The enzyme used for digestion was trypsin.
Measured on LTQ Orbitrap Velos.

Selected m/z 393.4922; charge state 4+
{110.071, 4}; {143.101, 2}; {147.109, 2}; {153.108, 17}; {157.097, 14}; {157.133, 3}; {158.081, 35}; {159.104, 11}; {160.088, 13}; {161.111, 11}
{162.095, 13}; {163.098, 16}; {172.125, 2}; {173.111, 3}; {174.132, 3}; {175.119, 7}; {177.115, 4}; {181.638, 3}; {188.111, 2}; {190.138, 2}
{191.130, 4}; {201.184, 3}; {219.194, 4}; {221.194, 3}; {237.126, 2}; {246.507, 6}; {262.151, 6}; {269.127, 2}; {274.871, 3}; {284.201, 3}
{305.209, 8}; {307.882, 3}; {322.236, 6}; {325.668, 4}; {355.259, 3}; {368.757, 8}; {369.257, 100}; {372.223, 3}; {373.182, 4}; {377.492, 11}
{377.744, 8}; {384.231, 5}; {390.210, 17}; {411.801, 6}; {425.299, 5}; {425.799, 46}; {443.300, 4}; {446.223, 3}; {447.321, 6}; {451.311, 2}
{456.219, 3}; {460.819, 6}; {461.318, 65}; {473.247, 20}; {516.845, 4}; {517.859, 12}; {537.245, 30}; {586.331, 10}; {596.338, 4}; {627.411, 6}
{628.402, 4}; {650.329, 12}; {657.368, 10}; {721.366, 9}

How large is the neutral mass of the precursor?
The expression (m/z − 1.00728) × 4 evaluates to 1569.940 Da.

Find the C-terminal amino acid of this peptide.
Arginine, written R.

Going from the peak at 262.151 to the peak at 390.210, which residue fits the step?
Peak-to-peak difference 128.059; matches glutamine (Q), residue mass 128.059.

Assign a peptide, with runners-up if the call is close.
[iTRAQ8plex]-K[iTRAQ8plex]IAIM[Oxidation]QSR, high

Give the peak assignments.
175.12 = y1, 262.15 = y2, 390.21 = y3, 537.25 = y4, 269.13 = y4^2, 650.33 = y5, 325.67 = y5^2, 721.37 = y6, 369.26 = b1^2, 425.80 = b2^2, 461.32 = b3^2, 517.86 = b4^2, 373.18 = y3-NH3, 473.25 = y4-CH4SO, 237.13 = y4-CH4SO^2, 586.33 = y5-CH4SO, 657.37 = y6-CH4SO, 377.49 = precursor-CH4SO^4, 377.74 = precursor-CH4SO^4 13C

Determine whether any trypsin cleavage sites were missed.
Number missed: 1, directly after K1.

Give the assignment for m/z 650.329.
The peak at m/z 650.329 is y5: the last 5 residues (IMQSR), charge 1+.

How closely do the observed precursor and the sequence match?
Error -5.7 ppm vs. calculated m/z 393.4944.